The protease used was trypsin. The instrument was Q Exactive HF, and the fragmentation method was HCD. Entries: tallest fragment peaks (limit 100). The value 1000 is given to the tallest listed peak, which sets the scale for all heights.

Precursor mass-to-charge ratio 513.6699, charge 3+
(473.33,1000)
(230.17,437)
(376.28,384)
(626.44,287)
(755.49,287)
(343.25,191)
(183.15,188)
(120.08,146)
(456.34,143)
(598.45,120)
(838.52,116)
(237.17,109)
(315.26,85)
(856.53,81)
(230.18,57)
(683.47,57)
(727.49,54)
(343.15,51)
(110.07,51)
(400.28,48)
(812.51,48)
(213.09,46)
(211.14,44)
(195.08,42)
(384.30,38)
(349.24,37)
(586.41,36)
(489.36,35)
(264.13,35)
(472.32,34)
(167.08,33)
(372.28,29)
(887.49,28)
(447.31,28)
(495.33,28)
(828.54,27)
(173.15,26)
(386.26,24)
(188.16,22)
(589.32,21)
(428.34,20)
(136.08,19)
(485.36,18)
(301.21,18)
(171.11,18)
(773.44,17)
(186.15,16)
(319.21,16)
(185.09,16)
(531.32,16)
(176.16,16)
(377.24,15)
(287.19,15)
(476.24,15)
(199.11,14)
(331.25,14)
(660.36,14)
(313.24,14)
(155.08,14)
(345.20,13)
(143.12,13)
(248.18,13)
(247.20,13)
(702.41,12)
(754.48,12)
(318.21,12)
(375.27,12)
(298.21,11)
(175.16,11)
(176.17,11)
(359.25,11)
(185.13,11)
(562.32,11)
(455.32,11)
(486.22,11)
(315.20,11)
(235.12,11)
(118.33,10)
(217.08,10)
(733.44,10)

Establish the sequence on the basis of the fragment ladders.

For precursor m/z 513.6699 and charge 3+: neutral mass 1537.988 Da.

With water plus a proton (19.018) as the starting point, the y ladder from the C-terminus reads:
y1 376.28: +357.26 = K(+229.16)
y2 473.33: +97.05 = P
y3 586.41: +113.08 = L/I
y4 683.47: +97.06 = P
From the end of the y ladder to the whole peptide (MH+): 855.53 = a gap of unknown composition

For the b series, read from the N-terminus and start from a proton (1.007):
b1 343.25: +342.24 = L/I with the terminal +229.16
b2 456.34: +113.09 = L/I
b4 626.44: +170.10 = a mass that would fit A + V, or G + L/I
b5 755.49: +129.05 = E
b6 856.53: +101.04 = T

Partial sequence: (+229.16)-LL<gap 170.10>ETPLPK(+229.16). Leu and Ile weigh the same, so both are written L.

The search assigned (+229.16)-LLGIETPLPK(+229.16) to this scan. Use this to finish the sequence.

- GI: calculated 170.106, observed 170.10
The peptide's calculated mass is 1537.985 Da.

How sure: confident, 99%
Fragment assignments:
  143.12 internal LG-28
  171.11 internal LG
  183.15 internal PL-28
  199.11 internal TP
  211.14 internal PL
  230.17 cleaved tag
  237.17 y2^2
  315.26 a1
  343.25 b1
  359.25 y1-17
  376.28 y1
  428.34 a2
  455.32 y2-18
  456.34 b2
  473.33 y2
  485.36 a3
  586.41 y3
  598.45 a4
  626.44 b4
  683.47 y4
  727.49 a5
  755.49 b5
  828.54 a6
  838.52 b6-18
  856.53 b6